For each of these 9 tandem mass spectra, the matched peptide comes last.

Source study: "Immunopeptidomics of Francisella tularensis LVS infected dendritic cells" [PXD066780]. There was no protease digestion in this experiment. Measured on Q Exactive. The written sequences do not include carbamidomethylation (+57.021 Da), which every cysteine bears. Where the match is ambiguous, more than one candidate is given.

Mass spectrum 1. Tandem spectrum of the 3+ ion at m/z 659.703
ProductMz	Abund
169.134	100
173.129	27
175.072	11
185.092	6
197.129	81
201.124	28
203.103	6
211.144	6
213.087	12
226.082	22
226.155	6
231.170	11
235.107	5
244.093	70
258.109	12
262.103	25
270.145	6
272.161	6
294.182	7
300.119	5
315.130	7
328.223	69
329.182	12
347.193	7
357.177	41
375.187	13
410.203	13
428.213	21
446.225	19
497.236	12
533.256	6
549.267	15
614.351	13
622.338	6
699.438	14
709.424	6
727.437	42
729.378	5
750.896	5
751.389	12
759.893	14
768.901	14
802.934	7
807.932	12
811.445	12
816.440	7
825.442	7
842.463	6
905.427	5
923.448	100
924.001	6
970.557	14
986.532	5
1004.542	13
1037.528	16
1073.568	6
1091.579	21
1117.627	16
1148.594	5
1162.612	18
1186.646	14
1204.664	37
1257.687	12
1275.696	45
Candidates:
#1 SSSIASFKDPKISTSLPVL, 99%
PTMs: none | Species: Mus musculus | Order not shown by the fragments: F7-D9, P10-K11, I12-S15, V18-L19
Peak annotations: y2 = 231.170, y3 = 328.223, b2 = 175.072, b3 = 262.103, b4 = 375.187, b5 = 446.225, b6 = 533.256, b9 = 923.448, b11 = 1148.594, b15++ = 768.901, b16++ = 825.442, b3-H2O = 244.093, b4-H2O = 357.177, b5-H2O = 428.213, b12-H2O++ = 622.338, b15-H2O++ = 759.893, b16-H2O++ = 816.440, a4 = 347.193, int(SIA) = 272.161, int(PKISTS) = 614.351

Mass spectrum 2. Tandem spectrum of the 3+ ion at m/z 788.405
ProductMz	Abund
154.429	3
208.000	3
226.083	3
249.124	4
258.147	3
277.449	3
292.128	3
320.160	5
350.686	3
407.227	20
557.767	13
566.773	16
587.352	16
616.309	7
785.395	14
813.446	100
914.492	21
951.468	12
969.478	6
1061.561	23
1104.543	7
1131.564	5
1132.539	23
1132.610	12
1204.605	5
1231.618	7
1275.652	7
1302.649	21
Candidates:
#1 DQGNRITPSYVAFTPEGERLI, 90%
PTMs: none | Species: Mus musculus | Order not shown by the fragments: D1-T7, P8-S9, P15-E16, G17-I21
Peak annotations: y5 = 587.352, y7 = 813.446, y7++ = 407.227, y8 = 914.492, y9 = 1061.561, y10 = 1132.610, b7 = 785.395, b9 = 969.478, b10 = 1132.539, b10++ = 566.773, b11 = 1231.618, b11++ = 616.309, b12 = 1302.649, b2-H2O = 226.083, b9-H2O = 951.468, b10-H2O++ = 557.767, a10 = 1104.543, int(FT) = 249.124, int(AFT) = 320.160

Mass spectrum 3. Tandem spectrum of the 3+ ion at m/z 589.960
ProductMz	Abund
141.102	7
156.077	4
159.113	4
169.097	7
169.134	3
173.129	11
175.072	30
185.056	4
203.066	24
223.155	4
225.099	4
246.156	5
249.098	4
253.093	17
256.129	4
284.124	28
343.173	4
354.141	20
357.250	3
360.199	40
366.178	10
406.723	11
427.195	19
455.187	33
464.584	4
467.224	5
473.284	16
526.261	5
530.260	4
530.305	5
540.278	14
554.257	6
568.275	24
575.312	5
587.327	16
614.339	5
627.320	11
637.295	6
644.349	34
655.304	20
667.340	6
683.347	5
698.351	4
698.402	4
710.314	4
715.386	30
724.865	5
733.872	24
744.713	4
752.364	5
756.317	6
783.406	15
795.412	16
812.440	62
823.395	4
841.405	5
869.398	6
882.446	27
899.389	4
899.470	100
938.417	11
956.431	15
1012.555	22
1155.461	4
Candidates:
#1 DSVTTDHISPAGNIARN, 99%
PTMs: none | Species: Mus musculus | Order not shown by the fragments: D1-S2, T5-D6, A15-N17
Peak annotations: y3 = 360.199, y4 = 473.284, y5 = 587.327, y6 = 644.349, y7 = 715.386, y8 = 812.440, y8++ = 406.723, y9 = 899.470, y10 = 1012.555, y11++ = 575.312, y13++ = 683.347, y14++ = 733.872, y15++ = 783.406, b2 = 203.066, b7 = 756.317, b8 = 869.398, b9 = 956.431, y3-NH3 = 343.173, y6-NH3 = 627.320, y8-NH3 = 795.412, y9-NH3 = 882.446, y14-H2O++ = 724.865, b2-H2O = 185.056, b3-H2O = 284.124, b9-H2O = 938.417, a2 = 175.072, a8 = 841.405, int(PA-CO) = 141.102, int(PA) = 169.097, int(DH-CO) = 225.099, int(DH) = 253.093, int(SPA) = 256.129, int(TDH) = 354.141, int(DHI) = 366.178, int(TTDH) = 455.187, int(TDHI) = 467.224

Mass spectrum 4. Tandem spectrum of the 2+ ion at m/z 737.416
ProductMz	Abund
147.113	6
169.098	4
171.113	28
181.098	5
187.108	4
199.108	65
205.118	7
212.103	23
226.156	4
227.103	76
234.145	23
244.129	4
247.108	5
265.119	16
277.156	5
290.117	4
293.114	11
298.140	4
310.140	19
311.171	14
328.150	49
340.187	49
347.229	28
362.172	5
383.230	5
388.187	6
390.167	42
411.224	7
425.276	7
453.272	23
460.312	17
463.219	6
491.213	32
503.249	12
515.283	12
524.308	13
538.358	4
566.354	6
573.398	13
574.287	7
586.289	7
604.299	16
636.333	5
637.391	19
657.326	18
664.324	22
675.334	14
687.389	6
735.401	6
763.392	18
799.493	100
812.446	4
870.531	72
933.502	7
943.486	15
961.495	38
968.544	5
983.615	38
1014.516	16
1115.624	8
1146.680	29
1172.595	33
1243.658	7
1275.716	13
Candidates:
#1 TPEYLAPEIILSK, 99%
PTMs: none | Order not shown by the fragments: T1-P2, P7-E8
Peak annotations: y1 = 147.113, y2 = 234.145, y3 = 347.229, y4 = 460.312, y5 = 573.398, y7 = 799.493, y8 = 870.531, y9 = 983.615, y10 = 1146.680, y11 = 1275.716, b2 = 199.108, b3 = 328.150, b4 = 491.213, b5 = 604.299, b6 = 675.334, b9 = 1014.516, b2-H2O = 181.098, b3-H2O = 310.140, b5-H2O = 586.289, b6-H2O = 657.326, a2 = 171.113, a4 = 463.219, int(AP) = 169.098, int(PE) = 227.103, int(EY-CO) = 265.119, int(YL) = 277.156, int(EY) = 293.114, int(APE) = 298.140, int(PEI) = 340.187, int(PEY) = 390.167, int(LAPE) = 411.224, int(PEII) = 453.272, int(PEYL) = 503.249, int(PEIIL) = 566.354, int(PEYLA) = 574.287

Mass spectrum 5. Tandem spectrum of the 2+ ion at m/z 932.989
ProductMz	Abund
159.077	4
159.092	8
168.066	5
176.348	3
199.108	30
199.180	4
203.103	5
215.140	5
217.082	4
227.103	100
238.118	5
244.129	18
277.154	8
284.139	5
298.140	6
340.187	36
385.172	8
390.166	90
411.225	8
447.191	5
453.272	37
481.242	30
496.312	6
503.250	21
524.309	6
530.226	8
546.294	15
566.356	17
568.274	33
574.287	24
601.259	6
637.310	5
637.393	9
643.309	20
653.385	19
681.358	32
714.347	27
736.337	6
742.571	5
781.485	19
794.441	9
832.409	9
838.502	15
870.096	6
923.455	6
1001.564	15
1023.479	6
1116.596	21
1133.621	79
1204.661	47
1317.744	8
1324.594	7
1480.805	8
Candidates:
#1 GTPEYLAPEIILSKGYN, 99%
PTMs: none | Order not shown by the fragments: G1-T2, P3-E4, P8-I10, K14-N17
Peak annotations: y4 = 481.242, y5 = 568.274, y6 = 681.358, y7 = 794.441, y10 = 1133.621, y11 = 1204.661, y12 = 1317.744, y13 = 1480.805, b2 = 159.077, b4 = 385.172, y10-NH3 = 1116.596, b3-H2O = 238.118, b5-H2O = 530.226, b6-H2O = 643.309, b7-H2O = 714.347, int(APE) = 298.140, int(PEI) = 340.187, int(PEY) = 390.166, int(LAPE) = 411.225, int(PEII) = 453.272, int(PEYL) = 503.250, int(PEIIL) = 566.356, int(PEYLA) = 574.287, int(PEIILS) = 653.385

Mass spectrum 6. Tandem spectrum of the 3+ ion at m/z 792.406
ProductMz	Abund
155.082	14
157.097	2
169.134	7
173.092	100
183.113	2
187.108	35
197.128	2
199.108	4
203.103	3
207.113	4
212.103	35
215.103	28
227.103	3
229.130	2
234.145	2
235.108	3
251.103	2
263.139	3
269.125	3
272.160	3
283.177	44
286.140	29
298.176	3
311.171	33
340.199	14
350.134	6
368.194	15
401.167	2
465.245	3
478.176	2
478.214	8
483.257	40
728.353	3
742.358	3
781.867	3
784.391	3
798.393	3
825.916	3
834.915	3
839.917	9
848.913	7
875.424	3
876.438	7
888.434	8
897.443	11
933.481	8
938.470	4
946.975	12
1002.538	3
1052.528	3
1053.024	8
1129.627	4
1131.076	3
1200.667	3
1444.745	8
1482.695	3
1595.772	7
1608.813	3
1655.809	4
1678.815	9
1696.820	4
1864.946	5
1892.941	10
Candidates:
#1 DVAYDEAKERASFITPVPGGVGP, 90%
PTMs: none | Species: Mus musculus | Order not shown by the fragments: D1-V2, Y4-F13, P18-G20, G22-P23
Peak annotations: y2 = 173.092, y3 = 272.160, y6 = 483.257, b2 = 215.103, b3 = 286.140, b13 = 1482.695, b14 = 1595.772, b14++ = 798.393, b15 = 1696.820, b15++ = 848.913, b16++ = 897.443, b17 = 1892.941, b17++ = 946.975, b20++ = 1052.528, y2-H2O = 155.082, y4-H2O = 311.171, b15-H2O = 1678.815, b16-H2O++ = 888.434, a2 = 187.108, a17 = 1864.946, int(GV) = 157.097, int(PV-CO) = 169.134, int(PV) = 197.128, int(TP) = 199.108, int(AY-CO) = 207.113, int(PGG) = 212.103, int(AY) = 235.108, int(TPV) = 298.176, int(AYD) = 350.134, int(PGGVG) = 368.194, b20++ M+1 = 1053.024

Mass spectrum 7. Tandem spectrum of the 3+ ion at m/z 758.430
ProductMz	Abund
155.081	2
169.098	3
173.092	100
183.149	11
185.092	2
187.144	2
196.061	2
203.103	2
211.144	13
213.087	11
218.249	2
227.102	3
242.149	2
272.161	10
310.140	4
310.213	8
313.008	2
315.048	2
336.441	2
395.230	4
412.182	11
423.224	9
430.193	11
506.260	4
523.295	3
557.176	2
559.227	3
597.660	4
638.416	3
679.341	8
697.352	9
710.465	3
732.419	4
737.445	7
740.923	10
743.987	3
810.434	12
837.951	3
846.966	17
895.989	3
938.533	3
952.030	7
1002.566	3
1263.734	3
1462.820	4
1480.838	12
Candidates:
#1 EGKDPAVIKSLTIQPDPIVVPG, 90%
PTMs: none | Species: Mus musculus | Order not shown by the fragments: E1-D4, P5-V7, S10-Q14, P15-D16, P17-I18, P21-G22
Peak annotations: y2 = 173.092, y3 = 272.161, b4 = 430.193, b7 = 697.352, b8 = 810.434, b9 = 938.533, b14 = 1480.838, b14++ = 740.923, b16++ = 846.966, b18++ = 952.030, y2-H2O = 155.081, b4-H2O = 412.182, b7-H2O = 679.341, b14-H2O = 1462.820, b16-H2O++ = 837.951, int(PA) = 169.098, int(PI-CO) = 183.149, int(DP-CO) = 185.092, int(PI) = 211.144, int(DP) = 213.087, int(IQ) = 242.149, int(PDP) = 310.140, int(PIV) = 310.213, int(PDPI) = 423.224

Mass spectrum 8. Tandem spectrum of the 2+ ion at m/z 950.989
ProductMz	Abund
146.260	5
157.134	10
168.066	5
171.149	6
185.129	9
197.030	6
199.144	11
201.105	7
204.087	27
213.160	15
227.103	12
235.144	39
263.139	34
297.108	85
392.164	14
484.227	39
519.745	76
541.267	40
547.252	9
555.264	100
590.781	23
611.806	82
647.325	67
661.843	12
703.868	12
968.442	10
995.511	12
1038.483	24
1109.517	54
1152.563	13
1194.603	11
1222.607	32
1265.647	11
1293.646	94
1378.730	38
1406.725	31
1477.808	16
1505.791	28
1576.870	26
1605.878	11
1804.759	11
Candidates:
#1 LAPMYYRGAQAAIVVYD, 90%
PTMs: none | Order not shown by the fragments: L1-A2, P3-A11, Y16-D17
Peak annotations: y2 = 297.108, b2 = 185.129, b11 = 1222.607, b11++ = 611.806, b12 = 1293.646, b12++ = 647.325, b13 = 1406.725, b13++ = 703.868, b14 = 1505.791, a2 = 157.134, a11 = 1194.603, a12 = 1265.647, a13 = 1378.730, a14 = 1477.808, int(PMY) = 392.164

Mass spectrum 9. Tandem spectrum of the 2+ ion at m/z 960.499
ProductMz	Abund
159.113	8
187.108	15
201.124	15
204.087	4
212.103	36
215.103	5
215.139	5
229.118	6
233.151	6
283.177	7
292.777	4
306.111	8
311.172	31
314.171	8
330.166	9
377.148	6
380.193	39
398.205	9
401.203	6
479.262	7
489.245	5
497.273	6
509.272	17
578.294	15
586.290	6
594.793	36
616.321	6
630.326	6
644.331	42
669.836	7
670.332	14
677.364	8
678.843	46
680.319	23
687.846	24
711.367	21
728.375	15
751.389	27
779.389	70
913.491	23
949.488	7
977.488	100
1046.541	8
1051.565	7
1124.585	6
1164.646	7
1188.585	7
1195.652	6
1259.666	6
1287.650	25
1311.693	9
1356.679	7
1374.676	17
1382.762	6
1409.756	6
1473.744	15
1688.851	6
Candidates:
#1 TGM[+15.9949]AFRVPTPNVSVVDLT, 99%
PTMs: oxidation on M3 | Order not shown by the fragments: T1-M3, F5-R6, P8-T9, P10-N11, V15-D16, L17-T18
Peak annotations: y2 = 233.151, b3 = 306.111, b4 = 377.148, b6 = 680.319, b7 = 779.389, b9 = 977.488, b9++ = 489.245, b11 = 1188.585, b11++ = 594.793, b12 = 1287.650, b12++ = 644.331, b13 = 1374.676, b13++ = 687.846, b14 = 1473.744, y2-H2O = 215.139, y3-H2O = 330.166, y11-NH3 = 1124.585, b6-CH4SO = 616.321, b9-CH4SO = 913.491, b11-NH3++ = 586.290, b13-H2O = 1356.679, b13-H2O++ = 678.843, b14-CH4SO = 1409.756, b14-H2O++ = 728.375, a7 = 751.389, a9 = 949.488, int(VS-CO) = 159.113, int(VS) = 187.108, int(DL-CO) = 201.124, int(PN) = 212.103, int(VD) = 215.103, int(DL) = 229.118, int(PNV) = 311.172, int(VVD) = 314.171, int(PNVS) = 398.205, int(SVVD) = 401.203, int(PNVSV) = 497.273, int(PTPNV) = 509.272